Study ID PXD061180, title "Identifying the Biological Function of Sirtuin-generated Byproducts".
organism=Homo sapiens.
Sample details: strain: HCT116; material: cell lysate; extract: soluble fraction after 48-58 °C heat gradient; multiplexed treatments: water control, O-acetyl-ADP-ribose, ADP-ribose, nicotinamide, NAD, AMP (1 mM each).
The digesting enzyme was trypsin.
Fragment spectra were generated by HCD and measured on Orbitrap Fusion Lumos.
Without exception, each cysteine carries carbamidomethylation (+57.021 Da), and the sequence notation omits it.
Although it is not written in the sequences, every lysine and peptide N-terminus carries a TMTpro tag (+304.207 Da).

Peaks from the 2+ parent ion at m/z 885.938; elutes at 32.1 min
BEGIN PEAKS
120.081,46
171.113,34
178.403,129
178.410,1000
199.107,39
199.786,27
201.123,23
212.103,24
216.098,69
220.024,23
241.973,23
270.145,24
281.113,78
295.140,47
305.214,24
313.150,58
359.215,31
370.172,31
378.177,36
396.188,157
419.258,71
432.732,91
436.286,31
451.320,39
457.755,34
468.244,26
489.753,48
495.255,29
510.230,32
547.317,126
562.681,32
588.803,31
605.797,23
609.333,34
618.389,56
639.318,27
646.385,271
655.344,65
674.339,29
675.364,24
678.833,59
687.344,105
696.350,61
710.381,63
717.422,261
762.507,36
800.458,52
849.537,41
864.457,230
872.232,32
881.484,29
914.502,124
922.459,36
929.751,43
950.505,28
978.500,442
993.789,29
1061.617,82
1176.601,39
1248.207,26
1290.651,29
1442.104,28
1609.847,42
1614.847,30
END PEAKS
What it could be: {"NQVAM(+15.99)NPTNTVFD": "99%"}
PTMs: oxidation on M5; Formula: C69[13C]7H120N18[15N]2O26S; Monoisotopic mass: 1769.8579 Da; Intensity explained: 40%; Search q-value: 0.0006; Neutral mass: 1769.861 Da; Cleavage: one end was not made by the enzyme; Order taken from the database: P7-T8, T10-V11, F12-D13
Labelled peaks:
281.113 → y2
419.258 → b1
547.317 → b2
646.385 → b3
717.422 → b4
864.457 → b5
978.500 → b6
1176.601 → b8
1290.651 → b9
800.458 → b5-64
914.502 → b6-64
618.389 → a3
950.505 → a6
295.140 → internal NPT-18
313.150 → internal NPT
120.081 → imm. F
305.214 → whole tag